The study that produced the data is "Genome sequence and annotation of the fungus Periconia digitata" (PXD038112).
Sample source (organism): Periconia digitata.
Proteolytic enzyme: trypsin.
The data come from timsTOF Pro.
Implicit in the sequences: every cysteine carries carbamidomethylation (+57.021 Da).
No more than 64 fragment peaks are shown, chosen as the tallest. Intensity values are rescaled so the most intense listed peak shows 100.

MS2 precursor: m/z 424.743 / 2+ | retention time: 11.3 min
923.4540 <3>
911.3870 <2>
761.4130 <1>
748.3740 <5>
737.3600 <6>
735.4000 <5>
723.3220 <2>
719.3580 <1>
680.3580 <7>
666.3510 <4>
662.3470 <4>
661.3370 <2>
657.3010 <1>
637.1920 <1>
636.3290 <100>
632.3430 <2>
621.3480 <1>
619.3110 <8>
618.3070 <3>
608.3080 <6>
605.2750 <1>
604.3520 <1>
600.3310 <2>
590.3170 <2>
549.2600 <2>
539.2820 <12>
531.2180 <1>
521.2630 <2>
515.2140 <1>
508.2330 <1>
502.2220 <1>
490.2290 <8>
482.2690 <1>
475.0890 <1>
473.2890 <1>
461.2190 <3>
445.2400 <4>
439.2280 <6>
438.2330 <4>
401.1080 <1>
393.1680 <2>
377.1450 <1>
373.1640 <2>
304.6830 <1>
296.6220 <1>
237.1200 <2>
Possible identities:
1) LVPTYQK (95%)
Modified residues: none
Chemical formula: C40H65N9O11
Theoretical neutral mass: 847.4804 Da
Explained intensity: 61%
Observed mass: 847.471 Da
Order not fixed by the main ion series: Y5-K7
Labelled peaks: 438.2330 -> y3, 539.2820 -> y4, 636.3290 -> y5, 735.4000 -> y6, 521.2630 -> y4-H2O, 619.3110 -> y5-NH3, 490.2290 -> PTYQ internal